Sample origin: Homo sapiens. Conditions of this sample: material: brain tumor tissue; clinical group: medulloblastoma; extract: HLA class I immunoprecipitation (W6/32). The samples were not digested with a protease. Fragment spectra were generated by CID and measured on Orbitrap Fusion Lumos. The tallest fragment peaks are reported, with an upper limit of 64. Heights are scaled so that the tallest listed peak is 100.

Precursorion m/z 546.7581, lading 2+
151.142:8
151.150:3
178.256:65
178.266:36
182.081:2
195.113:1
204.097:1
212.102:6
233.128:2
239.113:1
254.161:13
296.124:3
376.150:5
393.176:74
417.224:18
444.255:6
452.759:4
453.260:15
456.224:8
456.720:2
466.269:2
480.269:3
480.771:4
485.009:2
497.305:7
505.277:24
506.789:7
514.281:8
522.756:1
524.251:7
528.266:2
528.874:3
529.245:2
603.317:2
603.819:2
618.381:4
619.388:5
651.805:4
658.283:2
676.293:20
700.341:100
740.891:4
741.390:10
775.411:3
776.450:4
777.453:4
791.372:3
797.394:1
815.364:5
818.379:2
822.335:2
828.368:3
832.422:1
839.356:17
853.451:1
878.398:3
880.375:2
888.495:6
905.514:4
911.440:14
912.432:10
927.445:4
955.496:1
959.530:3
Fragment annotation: 182.081: y1, 212.102: int PN, 254.161: b2, 296.124: y2, 376.150: y3-NH3, 393.176: y3, 417.224: b3, 456.224: b8^2+, 514.281: b4, 658.283: y6-H2O, 676.293: y6, 700.341: b6, 797.394: b7, 822.335: y7-NH3, 839.356: y7, 911.440: b8
Assignment: RPYPGEPNY (secure, 99%)
Modified residues: none; Elemental formula: C50H69N13O15; Calculated monoisotopic mass: 1091.5036 Da; Error: -1.8 ppm; Intensity explained: 50%; Cleavages seen: 6 of 8; Species: Homo sapiens